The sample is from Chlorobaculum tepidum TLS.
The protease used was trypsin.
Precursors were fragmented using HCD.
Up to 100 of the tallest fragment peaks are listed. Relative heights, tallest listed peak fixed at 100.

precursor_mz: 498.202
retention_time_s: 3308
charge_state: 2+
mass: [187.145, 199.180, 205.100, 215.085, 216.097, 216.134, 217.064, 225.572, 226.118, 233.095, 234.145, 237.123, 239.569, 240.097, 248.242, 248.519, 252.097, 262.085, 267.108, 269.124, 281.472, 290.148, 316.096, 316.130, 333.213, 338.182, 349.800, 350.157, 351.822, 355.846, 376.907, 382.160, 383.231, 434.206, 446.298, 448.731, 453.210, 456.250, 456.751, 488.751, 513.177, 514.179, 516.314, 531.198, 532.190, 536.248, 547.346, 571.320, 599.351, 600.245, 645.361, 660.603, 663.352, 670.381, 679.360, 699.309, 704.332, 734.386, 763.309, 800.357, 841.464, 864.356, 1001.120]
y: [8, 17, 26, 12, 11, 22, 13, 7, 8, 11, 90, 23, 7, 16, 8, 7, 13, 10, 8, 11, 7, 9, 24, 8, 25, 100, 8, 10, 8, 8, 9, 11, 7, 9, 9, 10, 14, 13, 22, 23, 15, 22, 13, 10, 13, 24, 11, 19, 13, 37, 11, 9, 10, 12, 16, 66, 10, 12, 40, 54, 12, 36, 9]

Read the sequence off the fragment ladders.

The precursor m/z of 498.202 at charge 2+ translates to a neutral mass of 994.389 Da.

Take water plus a proton (19.018) as the start and read the y series from the C-terminus:
y2 338.182: +319.164 = maybe R + Y; order not shown
y3 453.210: +115.028 = D
y4 600.245: +147.035 = M(+15.99)
y5 763.309: +163.064 = Y
y6 864.356: +101.047 = T
Delta mass, final y ion to intact peptide (MH+): 131.04 = M

Combined: MTYM(+15.99)D[319.164 Da]. These steps give only the mass of each gap.

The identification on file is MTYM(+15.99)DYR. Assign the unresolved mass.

Gap 319.164 -> YR (319.164)
Its calculated mass is 994.389 Da, and the precursor gives 994.389.

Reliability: firm
Annotation: 205.10 = a2; 215.09 = b2-H2O; 233.10 = b2; 338.18 = y2; 350.16 = y5-CH4SO++; 382.16 = y5++; 453.21 = y3; 536.25 = y4-CH4SO; 600.25 = y4; 699.31 = y5-CH4SO; 763.31 = y5; 800.36 = y6-CH4SO; 864.36 = y6